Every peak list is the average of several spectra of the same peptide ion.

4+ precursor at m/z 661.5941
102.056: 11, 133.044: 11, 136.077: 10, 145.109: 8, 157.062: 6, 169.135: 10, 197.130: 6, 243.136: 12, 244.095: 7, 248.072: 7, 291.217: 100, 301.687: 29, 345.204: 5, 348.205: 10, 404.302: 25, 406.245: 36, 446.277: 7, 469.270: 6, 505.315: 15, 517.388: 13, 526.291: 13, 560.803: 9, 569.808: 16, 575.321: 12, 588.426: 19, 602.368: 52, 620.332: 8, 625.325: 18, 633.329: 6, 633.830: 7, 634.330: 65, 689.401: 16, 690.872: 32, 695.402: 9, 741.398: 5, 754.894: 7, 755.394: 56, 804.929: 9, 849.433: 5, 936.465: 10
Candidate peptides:
1) (itraq4)-K(itraq4)YDLENSELEVVSC(cam)SPVDK(itraq4), 99%
Formula: C106[13C]9H187N26[15N]3O39S | Theoretical neutral mass: 2642.3475 Da | Residues whose order the peaks leave open: K1-D3, L4-E5
Labelled peaks: 102.056 is imm(E); 133.044 is imm(C(cam)); 136.077 is imm(Y); 145.109 is intact tag; 169.135 is internal PV-CO; 197.130 is internal PV; 243.136 is internal LE; 244.095 is internal EN; 248.072 is internal SC(cam); 291.217 is y1; 301.687 is y4++; 345.204 is y5++; 348.205 is b3++; 406.245 is y2; 469.270 is b5++; 505.315 is y3; 526.291 is b6++; 560.803 is b7-H2O++; 569.808 is b7++; 602.368 is y4; 625.325 is b8-H2O++; 634.330 is b8++; 689.401 is y5; 690.872 is b9++; 695.402 is b3; 755.394 is b10++; 804.929 is b11++; 849.433 is y6; 936.465 is y7

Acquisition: Sample from Plasmodium falciparum. These are HCD spectra.